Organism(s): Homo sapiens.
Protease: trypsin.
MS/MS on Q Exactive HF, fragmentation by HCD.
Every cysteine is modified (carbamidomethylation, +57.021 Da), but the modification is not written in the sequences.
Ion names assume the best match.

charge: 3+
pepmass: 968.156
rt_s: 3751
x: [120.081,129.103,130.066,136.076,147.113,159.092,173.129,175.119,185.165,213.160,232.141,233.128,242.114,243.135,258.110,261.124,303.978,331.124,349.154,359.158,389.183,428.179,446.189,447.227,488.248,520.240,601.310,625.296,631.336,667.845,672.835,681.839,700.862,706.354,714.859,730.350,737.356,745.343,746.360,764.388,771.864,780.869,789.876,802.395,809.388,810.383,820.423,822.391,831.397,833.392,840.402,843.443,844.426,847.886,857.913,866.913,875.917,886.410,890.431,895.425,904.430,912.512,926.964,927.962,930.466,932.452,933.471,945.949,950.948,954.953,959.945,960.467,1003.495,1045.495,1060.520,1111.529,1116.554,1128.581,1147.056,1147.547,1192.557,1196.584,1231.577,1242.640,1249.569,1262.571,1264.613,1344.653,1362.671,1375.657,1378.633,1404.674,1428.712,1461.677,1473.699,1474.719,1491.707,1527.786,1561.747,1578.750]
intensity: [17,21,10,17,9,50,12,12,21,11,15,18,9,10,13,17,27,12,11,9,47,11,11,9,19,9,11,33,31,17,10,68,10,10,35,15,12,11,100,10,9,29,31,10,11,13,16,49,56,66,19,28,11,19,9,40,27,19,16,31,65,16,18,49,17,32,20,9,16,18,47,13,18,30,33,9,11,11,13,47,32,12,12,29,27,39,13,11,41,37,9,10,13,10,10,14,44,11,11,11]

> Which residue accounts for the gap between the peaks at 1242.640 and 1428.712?
Subtraction gives 186.072, which matches the residue mass of tryptophan (W) (186.079).

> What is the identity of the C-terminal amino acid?
That is arginine (R).

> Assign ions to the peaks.
- 746.36: y6
- 833.39: y7
- 159.09: immonium W
- 822.39: y15-NH3 2+
- 1147.55: y11
- 1262.57: y12
- 1375.66: y13
- 714.86: b12 2+
- 1060.52: y10
- 932.45: y8
- 631.34: y5
- 1242.64: b11
- 1003.50: y9
- 912.51: b8
- 232.14: y2
- 1474.72: y14
- 1428.71: b12
- 175.12: y1
- 331.12: internal-SEN
- 1527.79: b13
- 1128.58: b10
- 764.39: b13 2+
- 706.35: b12-NH3 2+

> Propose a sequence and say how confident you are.
1. KLVTDQNISENWVIDSGAVSDWNVGR: very strong

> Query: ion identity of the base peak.
For m/z 746.360, the assignment is y6: the last 6 residues (DWNVGR), charge 1+.

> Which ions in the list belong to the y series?
y1, y2, y5, y6, y7, y8, y9, y10, y11, y12, y13 and y14.